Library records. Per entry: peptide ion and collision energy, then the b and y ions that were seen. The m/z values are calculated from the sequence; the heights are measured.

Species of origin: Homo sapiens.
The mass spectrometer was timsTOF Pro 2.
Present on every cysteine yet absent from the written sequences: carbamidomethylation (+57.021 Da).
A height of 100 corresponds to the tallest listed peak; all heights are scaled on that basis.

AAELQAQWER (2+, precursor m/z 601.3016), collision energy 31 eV
272.124 49 b3
304.162 17 y2
385.208 17 b4
490.241 18 y3
513.267 30 b5
584.304 36 b6
618.299 52 y4
689.337 88 y5
712.362 27 b7
817.395 100 y6
898.442 22 b8
930.479 45 y7
1027.484 12 b9
1059.522 25 y8
1130.559 14 y9

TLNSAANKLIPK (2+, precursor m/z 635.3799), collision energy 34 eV
244.166 53 y2
329.182 10 b3
357.250 35 y3
487.251 40 b5
558.288 30 b6
598.429 31 y5
712.472 62 y6
783.509 21 y7
800.426 86 b8
854.546 30 y8
913.510 70 b9
941.578 76 y9
1026.594 100 b10
1055.621 52 y10
1168.705 22 y11

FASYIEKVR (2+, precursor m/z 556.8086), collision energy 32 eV
219.113 12 b2
274.187 7 y2
306.145 10 b3
402.282 29 y3
469.208 14 b4
531.325 84 y4
582.292 5 b5
644.409 85 y5
711.335 7 b6
807.472 17 y6
839.430 8 b7
894.504 100 y7
938.498 5 b8
965.541 30 y8

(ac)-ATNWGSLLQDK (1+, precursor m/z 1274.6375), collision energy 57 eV
329.146 65 b3
390.198 62 y3
503.282 100 y4
515.225 53 b4
572.246 71 b5
616.366 50 y5
659.278 57 b6
703.398 52 y6
760.420 10 y7
772.362 43 b7
885.446 32 b8
946.499 62 y8
1060.542 40 y9
1128.532 49 b10
1161.590 12 y10

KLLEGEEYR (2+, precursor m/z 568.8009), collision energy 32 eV
338.182 42 y2
355.270 38 b3
467.225 37 y3
484.313 52 b4
596.267 23 y4
653.289 77 y5
782.332 86 y6
799.420 50 b7
895.416 36 y7
1008.500 100 y8

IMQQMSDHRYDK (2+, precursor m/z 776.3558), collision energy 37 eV
262.140 6 y2
373.190 44 b3
501.249 100 b4
581.304 34 y4
632.289 30 b5
718.363 45 y5
834.348 25 b7
920.422 31 y7
1051.463 24 y8
1127.508 42 b9
1179.521 38 y9
1307.580 16 y10
1438.620 15 y11

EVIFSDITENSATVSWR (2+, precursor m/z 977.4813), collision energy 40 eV
229.118 88 b2
342.202 50 b3
448.230 68 y3
489.271 65 b4
547.299 61 y4
576.303 66 b5
648.346 16 y5
691.330 70 b6
719.383 70 y6
804.414 100 b7
806.416 16 y7
905.461 41 b8
920.458 34 y8
1034.504 68 b9
1049.501 73 y9
1150.549 59 y10
1263.633 34 y11
1306.616 58 b12